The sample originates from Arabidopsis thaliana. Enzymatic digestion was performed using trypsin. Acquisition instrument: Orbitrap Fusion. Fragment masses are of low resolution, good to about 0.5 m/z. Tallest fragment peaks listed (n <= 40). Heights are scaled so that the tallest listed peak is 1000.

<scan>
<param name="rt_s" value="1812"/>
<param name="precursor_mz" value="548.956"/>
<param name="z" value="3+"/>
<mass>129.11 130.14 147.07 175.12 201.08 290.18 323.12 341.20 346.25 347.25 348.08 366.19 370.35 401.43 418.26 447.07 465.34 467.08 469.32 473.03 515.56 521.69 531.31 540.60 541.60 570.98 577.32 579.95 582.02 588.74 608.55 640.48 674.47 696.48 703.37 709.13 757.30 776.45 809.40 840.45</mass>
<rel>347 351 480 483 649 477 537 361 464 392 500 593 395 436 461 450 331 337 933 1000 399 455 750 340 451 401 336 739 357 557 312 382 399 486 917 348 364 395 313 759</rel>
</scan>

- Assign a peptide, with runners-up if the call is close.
  - EVHVQVLHSM(+15.99)PPQK 0.99

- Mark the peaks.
  129.11 → y1-H2O
147.07 → y1
201.08 → a2
366.19 → b3
465.34 → b4
469.32 → y4
515.56 → b9^2+
588.74 → b10^2+
640.48 → y11^2+
703.37 → y6
709.13 → y12^2+
840.45 → y7

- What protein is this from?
  Stearoyl-[acyl-carrier-protein] 9-desaturase 7, chloroplastic (FAB2, O22832), residues 61 to 74; number of other genes with the same peptide: 2.

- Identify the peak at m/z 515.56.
  m/z 515.56 = b9^2+; the first 9 residues (EVHVQVLHS), charge 2+.